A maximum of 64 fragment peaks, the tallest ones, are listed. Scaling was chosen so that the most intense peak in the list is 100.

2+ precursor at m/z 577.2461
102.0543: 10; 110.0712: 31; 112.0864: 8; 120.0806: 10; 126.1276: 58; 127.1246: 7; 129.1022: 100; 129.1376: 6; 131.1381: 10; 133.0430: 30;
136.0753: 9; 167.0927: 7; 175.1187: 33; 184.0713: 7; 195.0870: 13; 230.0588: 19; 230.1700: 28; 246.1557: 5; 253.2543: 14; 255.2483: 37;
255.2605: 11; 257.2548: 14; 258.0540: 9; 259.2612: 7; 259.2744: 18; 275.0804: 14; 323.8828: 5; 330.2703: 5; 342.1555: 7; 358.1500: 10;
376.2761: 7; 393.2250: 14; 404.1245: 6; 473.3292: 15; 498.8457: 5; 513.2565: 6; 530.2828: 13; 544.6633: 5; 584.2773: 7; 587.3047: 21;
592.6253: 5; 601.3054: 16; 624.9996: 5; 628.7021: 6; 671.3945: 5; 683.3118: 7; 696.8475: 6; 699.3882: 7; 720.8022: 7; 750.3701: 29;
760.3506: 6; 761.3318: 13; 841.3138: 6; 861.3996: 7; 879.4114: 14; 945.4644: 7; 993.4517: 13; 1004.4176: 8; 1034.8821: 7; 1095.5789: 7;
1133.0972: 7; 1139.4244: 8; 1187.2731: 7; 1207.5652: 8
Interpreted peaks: y1 at 175.12, y2 at 246.16, y3 at 393.23, y4 at 530.28, y5 at 587.30, y6 at 750.37, y7 at 879.41, y8 at 993.45, b2 at 275.08, b3 at 404.12, y4-NH3 at 513.26, y7-H2O at 861.40, b2-NH3 at 258.05, a1 at 133.04, GHF internal at 342.16, YGH internal at 358.15, immonium E at 102.05, immonium H at 110.07, immonium R-NH3 at 112.09, immonium F at 120.08, immonium Y at 136.08
First choice: C[Carbamidomethyl]NEYGHFAR 0.99
Calculated monoisotopic mass: 1152.4771 Da | Mass error: +0.5 ppm | Backbone bonds with an ion: 8 of 8 | Observed mass: 1152.478 Da | Order not shown by the fragments: none

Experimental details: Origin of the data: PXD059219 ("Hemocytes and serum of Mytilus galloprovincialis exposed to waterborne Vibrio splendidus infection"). Sample species: Mytilus galloprovincialis. Sample conditions: run type: fraction series; material: hemocytes; tmt mix: 5 control and 5 Vibrio splendidus infected pools; fraction: high pH fraction 1. Enzyme used for proteolysis: trypsin. Analysis was carried out on LTQ Orbitrap Elite.